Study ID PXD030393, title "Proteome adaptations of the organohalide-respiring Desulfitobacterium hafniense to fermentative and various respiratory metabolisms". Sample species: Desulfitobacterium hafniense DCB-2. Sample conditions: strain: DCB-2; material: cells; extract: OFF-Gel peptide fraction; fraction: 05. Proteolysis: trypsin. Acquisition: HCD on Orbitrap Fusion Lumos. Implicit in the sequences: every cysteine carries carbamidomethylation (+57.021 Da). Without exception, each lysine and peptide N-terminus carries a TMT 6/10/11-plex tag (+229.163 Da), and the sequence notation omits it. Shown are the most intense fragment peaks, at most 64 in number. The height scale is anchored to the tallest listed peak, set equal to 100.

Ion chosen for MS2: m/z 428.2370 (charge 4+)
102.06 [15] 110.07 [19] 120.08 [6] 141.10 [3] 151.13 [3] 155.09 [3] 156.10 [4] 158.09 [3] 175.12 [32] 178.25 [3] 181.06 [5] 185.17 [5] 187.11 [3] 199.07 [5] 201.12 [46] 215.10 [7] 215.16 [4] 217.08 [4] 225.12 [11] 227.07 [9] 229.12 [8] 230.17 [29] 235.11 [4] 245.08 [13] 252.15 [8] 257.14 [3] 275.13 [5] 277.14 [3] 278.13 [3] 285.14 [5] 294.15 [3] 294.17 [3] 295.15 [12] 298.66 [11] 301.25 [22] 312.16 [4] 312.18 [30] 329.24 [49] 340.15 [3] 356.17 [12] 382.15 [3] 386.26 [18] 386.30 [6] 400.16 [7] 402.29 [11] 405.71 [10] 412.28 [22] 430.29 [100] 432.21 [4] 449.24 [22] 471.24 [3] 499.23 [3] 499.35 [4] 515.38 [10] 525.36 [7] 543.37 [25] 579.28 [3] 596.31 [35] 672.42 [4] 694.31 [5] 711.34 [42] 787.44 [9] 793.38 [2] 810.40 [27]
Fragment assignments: 175.12 y1 +R, 312.18 y2 +H, 449.24 y3 +H, 225.12 y3++, 596.31 y4 +F, 298.66 y4++, 711.34 y5 +D, 356.17 y5++, 810.40 y6 +V, 405.71 y6++, 329.24 b1 +V, 430.29 b2 +T, 543.37 b3 +I, 672.42 b4 +E, 787.44 b5 +D, 158.09 y1-NH3, 294.17 y2-H2O, 295.15 y2-NH3, 432.21 y3-NH3, 579.28 y4-NH3, 694.31 y5-NH3, 793.38 y6-NH3, 412.28 b2-H2O, 525.36 b3-H2O, 301.25 a1, 402.29 a2, 515.38 a3, 187.11 internal-VD-CO, 201.12 internal-DI-CO, 215.10 internal-VD, 217.08 internal-ED-CO, 227.07 internal-ED-H2O, 229.12 internal-DI, 245.08 internal-ED, 257.14 internal-FH-CO, 275.13 internal-HH, 285.14 internal-FH, 400.16 internal-DFH, 499.23 internal-VDFH, 102.06 imm E, 110.07 imm H, 120.08 imm F, 230.17 whole tag
Rank 1: VTIEDIVDFHHR, 0.99
PTMs: only the fixed ones; Calculated mass: 1708.9100 Da; Error: +5.2 ppm; Share of listed intensity explained: 88%; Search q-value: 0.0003; Protein match: Filamentation induced by cAMP protein Fic (Dhaf_1819, B8FQH3); Residues: 149-160; Precursor neutral mass: 1708.919 Da